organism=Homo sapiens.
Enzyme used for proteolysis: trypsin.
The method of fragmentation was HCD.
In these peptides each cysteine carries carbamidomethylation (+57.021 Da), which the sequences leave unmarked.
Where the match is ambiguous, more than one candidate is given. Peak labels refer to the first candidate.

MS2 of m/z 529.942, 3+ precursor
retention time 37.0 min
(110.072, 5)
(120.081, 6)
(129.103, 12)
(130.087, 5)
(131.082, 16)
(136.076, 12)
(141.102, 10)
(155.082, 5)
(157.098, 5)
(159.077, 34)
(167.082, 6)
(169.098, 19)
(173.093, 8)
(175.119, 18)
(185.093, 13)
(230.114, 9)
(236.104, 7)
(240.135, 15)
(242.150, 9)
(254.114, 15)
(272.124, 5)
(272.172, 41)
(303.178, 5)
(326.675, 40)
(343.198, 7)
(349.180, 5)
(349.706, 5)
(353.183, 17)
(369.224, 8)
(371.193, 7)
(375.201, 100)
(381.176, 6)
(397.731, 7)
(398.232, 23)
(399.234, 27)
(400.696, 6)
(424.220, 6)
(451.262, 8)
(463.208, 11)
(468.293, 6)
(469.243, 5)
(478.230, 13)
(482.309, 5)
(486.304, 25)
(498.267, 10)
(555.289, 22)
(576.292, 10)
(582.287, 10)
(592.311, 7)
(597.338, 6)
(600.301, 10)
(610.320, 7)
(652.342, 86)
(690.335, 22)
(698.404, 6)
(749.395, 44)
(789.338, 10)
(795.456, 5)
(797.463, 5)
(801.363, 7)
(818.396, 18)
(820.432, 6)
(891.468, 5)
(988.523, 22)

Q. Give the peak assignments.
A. 175.12 [y1]; 272.17 [y2]; 498.27 [y4]; 555.29 [y5]; 652.34 [y6]; 326.68 [y6^2]; 749.40 [y7]; 375.20 [y7^2]; 820.43 [y8]; 891.47 [y9]; 988.52 [y10]; 159.08 [b2]; 230.11 [b3]; 600.30 [b7]; 582.29 [b7-H2O]; 131.08 [a2]; 141.10 [internal AP-CO]; 155.08 [internal PG]; 157.10 [internal PS-CO]; 167.08 [internal PS-H2O]; 169.10 [internal AP]; 185.09 [internal PS]; 240.14 [internal AAP]; 254.11 [internal PSS-H2O]; 272.12 [internal PSS]; 371.19 [internal PSSV]; 381.18 [internal PGPE]; 478.23 [internal PPGPE]

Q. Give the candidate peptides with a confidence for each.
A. SAAPSSVPAAPPGPEPR [99%]

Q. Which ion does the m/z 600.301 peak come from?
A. The ion b7 accounts for m/z 600.301: the first 7 residues (SAAPSSV), charge 1+.

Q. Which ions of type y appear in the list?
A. y1, y2, y4, y5, y6, y7, y8, y9 and y10.

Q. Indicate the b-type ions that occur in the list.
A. b2, b3 and b7.